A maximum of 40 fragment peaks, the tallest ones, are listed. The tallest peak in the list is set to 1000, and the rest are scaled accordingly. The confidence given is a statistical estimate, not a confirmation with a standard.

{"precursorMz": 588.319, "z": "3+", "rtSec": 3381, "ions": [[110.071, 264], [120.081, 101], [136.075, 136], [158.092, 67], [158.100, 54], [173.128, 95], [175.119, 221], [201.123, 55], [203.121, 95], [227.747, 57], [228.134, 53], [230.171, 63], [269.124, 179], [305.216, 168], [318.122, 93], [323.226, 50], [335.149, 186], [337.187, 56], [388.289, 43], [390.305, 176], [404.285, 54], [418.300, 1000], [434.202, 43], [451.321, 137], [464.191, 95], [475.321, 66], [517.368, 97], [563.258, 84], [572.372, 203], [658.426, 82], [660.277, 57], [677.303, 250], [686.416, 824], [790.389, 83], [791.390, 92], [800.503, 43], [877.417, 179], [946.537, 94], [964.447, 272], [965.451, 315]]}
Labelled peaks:
175.119,y1
335.149,y2
464.191,y3
563.258,y4
677.303,y5
790.389,y6
877.417,y7
964.447,y8
418.300,b1
572.372,b3
686.416,b4
158.092,y1-17
318.122,y2-17
660.277,y5-17
390.305,a1
173.128,IS-28 internal
201.123,IS internal
228.134,NI internal
269.124,PGN internal
305.216,whole tag
965.451,y8 iso1
First choice: [TMTpro]-LPGNISSLNVEC[Carbamidomethyl]R
Probability correct: 99%
PTMs: a TMTpro tag on the N-terminus and carbamidomethylation on C12 | Theoretical neutral mass: 1761.9368 Da | Intensity explained: 74% | Backbone bonds with an ion: 11 of 12 | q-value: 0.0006 | Protein: Poly(ADP-ribose) glycohydrolase (PARG, Q86W56) | Location: 386-398 | Taxon: Homo sapiens | Measured neutral mass: 1761.935 Da | Order taken from the database: P2-G3

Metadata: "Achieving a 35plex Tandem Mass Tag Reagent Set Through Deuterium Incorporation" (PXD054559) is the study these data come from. The sample originates from Homo sapiens. Digestion protease: trypsin. For these spectra the fragmentation method was HCD.